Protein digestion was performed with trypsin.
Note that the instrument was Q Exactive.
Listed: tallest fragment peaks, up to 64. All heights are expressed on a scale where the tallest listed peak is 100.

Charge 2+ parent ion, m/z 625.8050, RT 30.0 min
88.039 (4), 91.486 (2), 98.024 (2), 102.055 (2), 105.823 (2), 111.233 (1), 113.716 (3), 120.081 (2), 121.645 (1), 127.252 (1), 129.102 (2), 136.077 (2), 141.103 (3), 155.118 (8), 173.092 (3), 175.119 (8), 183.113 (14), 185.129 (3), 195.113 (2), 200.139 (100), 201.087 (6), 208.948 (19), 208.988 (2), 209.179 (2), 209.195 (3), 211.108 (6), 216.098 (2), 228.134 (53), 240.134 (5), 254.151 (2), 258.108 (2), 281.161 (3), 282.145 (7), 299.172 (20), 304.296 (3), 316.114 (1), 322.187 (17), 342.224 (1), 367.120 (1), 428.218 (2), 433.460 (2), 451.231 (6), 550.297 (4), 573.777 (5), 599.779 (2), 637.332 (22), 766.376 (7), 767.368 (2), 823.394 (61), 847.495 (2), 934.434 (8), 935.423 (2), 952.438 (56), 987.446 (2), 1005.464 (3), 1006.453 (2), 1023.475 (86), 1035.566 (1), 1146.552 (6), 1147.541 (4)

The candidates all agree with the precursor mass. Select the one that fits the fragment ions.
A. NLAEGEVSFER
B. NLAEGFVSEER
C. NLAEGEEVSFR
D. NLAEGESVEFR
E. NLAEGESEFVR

Answer: D, NLAEGESVEFR. b and y ions matched in the spectrum: 10 for A, 8 for B, 10 for C, 12 for D and 10 for E.

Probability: 0.99
Interpreted peaks:
102.055 → Imm-E
120.081 → Imm-F
173.092 → internal AE-CO
175.119 → y1
185.129 → internal LA
200.139 → a2
201.087 → internal AE
211.108 → b2-NH3
228.134 → b2
258.108 → internal AEG
281.161 → b3-H2O
282.145 → b3-NH3
299.172 → b3
316.114 → internal EGE
322.187 → y2
428.218 → b4
451.231 → y3
550.297 → y4
637.332 → y5
766.376 → y6
823.394 → y7
934.434 → y8-H2O
952.438 → y8
1005.464 → y9-H2O
1006.453 → y9-NH3
1023.475 → y9